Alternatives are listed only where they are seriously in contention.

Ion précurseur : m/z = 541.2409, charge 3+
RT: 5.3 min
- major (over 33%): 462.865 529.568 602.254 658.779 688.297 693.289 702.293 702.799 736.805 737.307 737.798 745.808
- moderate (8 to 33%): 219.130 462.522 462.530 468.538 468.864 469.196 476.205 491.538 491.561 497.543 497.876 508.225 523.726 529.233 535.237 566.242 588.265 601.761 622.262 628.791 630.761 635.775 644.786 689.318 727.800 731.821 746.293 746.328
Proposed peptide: DNHDNQRGHGAGGSSI
Est. probability: 0.90
Next best: none found
Modifications: none
Chemical formula: C62H96N26O26
Precursor mass error: +1.2 ppm
Bond coverage: 6 of 15
Fragment annotation: 737.307 b15-NH3++, 736.805 b15-H2O++, 693.289 b14-H2O++, 658.779 b13++, 745.808 b15++, 702.293 b14++, 688.297 y14-NH3++, 566.242 b10++, 469.196 b8++, 535.237 precursor-H2O+++, 219.130 y2, 601.761 b11++

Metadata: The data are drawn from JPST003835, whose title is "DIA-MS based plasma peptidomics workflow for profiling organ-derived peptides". Source species: Mus musculus. Conditions of this sample: material: pancreas; extract: endogenous peptide extract. No protease was used to prepare these peptides. Mass spectrometer: timsTOF HT.